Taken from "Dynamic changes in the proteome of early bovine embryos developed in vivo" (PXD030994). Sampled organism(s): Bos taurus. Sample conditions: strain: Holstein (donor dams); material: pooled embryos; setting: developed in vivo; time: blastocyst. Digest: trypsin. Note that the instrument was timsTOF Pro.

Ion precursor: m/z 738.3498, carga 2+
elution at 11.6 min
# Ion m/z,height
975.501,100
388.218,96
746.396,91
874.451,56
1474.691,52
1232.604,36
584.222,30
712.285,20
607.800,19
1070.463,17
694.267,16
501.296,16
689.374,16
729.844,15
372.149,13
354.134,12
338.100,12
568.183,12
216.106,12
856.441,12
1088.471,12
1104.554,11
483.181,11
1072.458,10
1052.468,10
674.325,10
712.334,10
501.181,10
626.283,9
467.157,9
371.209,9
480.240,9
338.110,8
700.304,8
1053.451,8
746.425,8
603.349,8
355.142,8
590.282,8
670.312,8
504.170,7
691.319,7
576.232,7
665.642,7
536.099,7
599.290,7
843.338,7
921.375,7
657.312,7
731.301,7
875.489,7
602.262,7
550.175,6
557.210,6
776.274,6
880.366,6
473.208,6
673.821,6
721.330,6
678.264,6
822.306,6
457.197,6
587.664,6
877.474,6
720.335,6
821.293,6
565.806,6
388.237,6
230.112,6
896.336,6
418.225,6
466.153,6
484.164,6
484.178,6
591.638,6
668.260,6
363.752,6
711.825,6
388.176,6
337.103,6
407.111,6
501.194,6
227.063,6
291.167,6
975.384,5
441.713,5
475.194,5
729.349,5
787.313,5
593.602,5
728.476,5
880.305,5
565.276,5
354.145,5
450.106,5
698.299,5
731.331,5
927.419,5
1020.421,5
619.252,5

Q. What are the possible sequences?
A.
#1 ENQETQGSTLPGSK: almost certain, 99%

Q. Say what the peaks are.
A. 291.167 = y3, 388.218 = y4, 501.296 = y5, 689.374 = y7, 746.396 = y8, 874.451 = y9, 975.501 = y10, 1104.554 = y11, 1232.604 = y12, 673.821 = y13++, 372.149 = b3, 501.194 = b4, 787.313 = b7, 975.384 = b9, 1088.471 = b10, 856.441 = y9-H2O, 607.800 = y12-H2O++, 227.063 = b2-NH3, 354.145 = b3-H2O, 483.181 = b4-H2O, 484.164 = b4-NH3, 584.222 = b5-H2O, 712.285 = b6-H2O, 1070.463 = b10-H2O, 729.349 = p-H2O++, 729.844 = p-NH3++, 230.112 = int(TQ), 674.325 = y13++ 13C

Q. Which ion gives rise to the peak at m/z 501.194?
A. m/z 501.194 is due to b4, that is, the first 4 residues (ENQE), charge 1+.

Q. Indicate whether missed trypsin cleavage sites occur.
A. The peptide contains none.

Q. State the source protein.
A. N-terminal amino-acid N(alpha)-acetyltransferase NatA (NAA11, E1BIH2), residues 176 to 189.